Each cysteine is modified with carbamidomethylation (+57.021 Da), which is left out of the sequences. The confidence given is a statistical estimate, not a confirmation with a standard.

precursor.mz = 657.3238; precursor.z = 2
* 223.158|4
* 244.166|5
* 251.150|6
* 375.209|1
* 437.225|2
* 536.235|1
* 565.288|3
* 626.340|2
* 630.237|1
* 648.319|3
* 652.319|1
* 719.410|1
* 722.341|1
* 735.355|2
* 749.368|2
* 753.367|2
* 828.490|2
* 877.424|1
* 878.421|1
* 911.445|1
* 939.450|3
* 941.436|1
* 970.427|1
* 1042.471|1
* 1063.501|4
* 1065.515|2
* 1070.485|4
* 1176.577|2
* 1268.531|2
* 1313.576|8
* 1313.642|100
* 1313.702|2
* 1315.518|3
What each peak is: a2 223.158 | y2 244.166 | b2 251.150 | y3 375.209 | b3 437.225 | b4 565.288 | p-H2O++ 648.319 | b5 652.319 | b6-H2O 735.355 | y6 749.368 | b6 753.367 | y7 877.424 | y7 13C 878.421 | b7 939.450 | y8 1063.501 | b8 1070.485 | y9 1176.577 | p 1313.642
First choice: HLWQSTWMPK, probability 99%
Modifications: none
Formula: C62H88N16O14S
Calculated monoisotopic mass: 1312.6387 Da
Precursor mass error: -4.3 ppm
Intensity explained: 84%
Source protein: Uncharacterized protein (Amuc_1704, B2UMG6)
Organism: Akkermansia muciniphila
Neutral mass: 1312.633 Da
Order taken from the database: P9-K10

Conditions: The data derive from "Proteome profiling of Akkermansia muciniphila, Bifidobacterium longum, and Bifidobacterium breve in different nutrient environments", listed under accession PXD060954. The sample analysed here came from Akkermansia muciniphila ATCC BAA-835. The sample: strain: ATCC BAA-835; treatment: monoculture; medium: BHI base medium; material: cell pellet; time: 24 h. Proteolysis: trypsin. The data come from timsTOF Pro.